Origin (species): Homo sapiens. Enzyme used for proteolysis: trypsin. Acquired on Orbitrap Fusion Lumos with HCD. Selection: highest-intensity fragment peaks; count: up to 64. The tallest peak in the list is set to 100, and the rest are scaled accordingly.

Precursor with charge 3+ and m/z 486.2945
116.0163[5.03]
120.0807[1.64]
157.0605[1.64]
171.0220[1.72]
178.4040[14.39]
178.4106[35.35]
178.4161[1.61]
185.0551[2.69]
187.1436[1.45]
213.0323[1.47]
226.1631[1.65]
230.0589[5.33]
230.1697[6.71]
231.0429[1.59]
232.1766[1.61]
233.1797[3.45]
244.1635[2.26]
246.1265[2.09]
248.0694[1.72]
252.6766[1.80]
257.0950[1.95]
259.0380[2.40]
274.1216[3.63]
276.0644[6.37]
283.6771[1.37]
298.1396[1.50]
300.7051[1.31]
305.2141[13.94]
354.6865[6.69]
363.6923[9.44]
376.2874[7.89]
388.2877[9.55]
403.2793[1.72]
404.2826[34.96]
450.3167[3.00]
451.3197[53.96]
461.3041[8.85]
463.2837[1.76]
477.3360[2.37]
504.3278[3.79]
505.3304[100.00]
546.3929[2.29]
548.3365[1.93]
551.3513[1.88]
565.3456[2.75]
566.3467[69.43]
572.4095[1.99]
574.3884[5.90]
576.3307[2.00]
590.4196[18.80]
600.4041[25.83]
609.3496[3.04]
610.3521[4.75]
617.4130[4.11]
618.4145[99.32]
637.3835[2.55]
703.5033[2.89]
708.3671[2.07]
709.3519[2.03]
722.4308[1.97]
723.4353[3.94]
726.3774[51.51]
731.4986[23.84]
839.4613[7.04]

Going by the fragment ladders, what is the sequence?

The neutral mass of the precursor (m/z 486.2945, 3+) is 1455.862 Da.

The y series is read from the C-terminus and starts from water plus a proton (19.018):
y1 451.3197: +432.3019 = K(+304.21)
y2 566.3467: +115.0270 = D
y3 726.3774: +160.0307 = C(+57.02)
y4 839.4613: +113.0839 = L/I
From: last y ion; to: whole peptide (MH+); difference: 617.41 = a gap, not read here

The b-ion series, read from the N-terminus, with a start of 1.007 (one proton):
b1 404.2826: +403.2753 = V with the terminal +304.21
b2 505.3304: +101.0478 = T
b3 618.4145: +113.0841 = L/I
b4 731.4986: +113.0841 = L/I
(MH+ - H2O) less the final b ion: 707.36 = a gap, not read here

Answer: the peptide is (+304.21)-VTILC(+57.02)DK(+304.21), with calculated mass 1455.862 Da. Note that the steps do not separate L from I.

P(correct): 0.98
Assigned peaks: 505.33: b2, 618.41: b3, 566.35: y2, 451.32: y1, 726.38: y3, 404.28: b1, 600.40: b3-H2O, 731.50: b4, 590.42: a3, 305.21: whole tag, 363.69: y3(2+), 376.29: a1, 839.46: y4, 354.69: y3-H2O(2+), 276.06: int. C(+57.02)D, 274.12: int. LC(+57.02), 703.50: a4, 477.34: a2, 246.13: int. LC(+57.02)-CO, 708.37: y3-H2O, 709.35: y3-NH3, 548.34: y2-H2O, 248.07: int. C(+57.02)D-CO, 226.16: y1(2+), 283.68: y2(2+)